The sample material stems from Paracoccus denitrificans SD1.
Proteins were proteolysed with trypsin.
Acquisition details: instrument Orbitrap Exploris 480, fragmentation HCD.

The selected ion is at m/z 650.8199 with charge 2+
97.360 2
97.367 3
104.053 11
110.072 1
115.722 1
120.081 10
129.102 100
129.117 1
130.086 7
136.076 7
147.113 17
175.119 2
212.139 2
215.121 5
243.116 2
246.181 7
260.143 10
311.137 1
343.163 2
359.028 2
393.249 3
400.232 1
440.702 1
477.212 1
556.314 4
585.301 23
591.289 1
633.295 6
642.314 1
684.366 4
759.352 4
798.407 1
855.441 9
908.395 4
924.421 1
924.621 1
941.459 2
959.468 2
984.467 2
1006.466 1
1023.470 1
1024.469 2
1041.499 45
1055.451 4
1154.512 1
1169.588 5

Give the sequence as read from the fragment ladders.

Precursor m/z = 650.8199, charge = 2+, neutral mass = 1299.625 Da.

y fragments, read from the C-terminus, starting with one water and one proton (19.018):
y1 147.113: +128.095 = K
y2 246.181: +99.068 = V
y3 393.249: +147.068 = F
y4 556.314: +163.065 = Y
y? 684.366: +128.052 = a gap consistent with Q, or A + G
y? 798.407: +114.041 = N
y? 855.441: +57.034 = G
y? 984.467: +129.026 = E
y? 1041.499: +57.032 = G
y? 1169.588: +128.089 = K
From the end of the y ladder to the whole peptide (MH+): 131.04 = M

Reading from the N-terminal end, the b series starts at a proton (1.007):
b2 260.143: +259.136 = a gap consistent with K + M
b? 908.395: +648.252 = an unresolved gap
b? 1055.451: +147.056 = F
b? 1154.512: +99.061 = V
Beyond the last b ion, up to the whole peptide (MH+, less water): 128.11 = K

Partial sequence: MKGEGN[gap 128.052]YFVK.

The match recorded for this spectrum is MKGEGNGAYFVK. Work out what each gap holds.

128.052 Da is GA, whose residues add up to 128.059.
The whole peptide comes to 1299.628 Da, against 1299.625 measured.

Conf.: confident
Assigned peaks:
104.053: M immonium
120.081: F immonium
129.102: y1-H2O
130.086: y1-NH3
136.076: Y immonium
147.113: y1
243.116: b2-NH3
246.181: y2
260.143: b2
311.137: internal YF
393.249: y3
556.314: y4
585.301: y11 2+
642.314: prec-NH3 2+
684.366: y6
798.407: y7
855.441: y8
908.395: b9
984.467: y9
1023.470: y10-H2O
1024.469: y10-NH3
1041.499: y10
1055.451: b10
1154.512: b11
1169.588: y11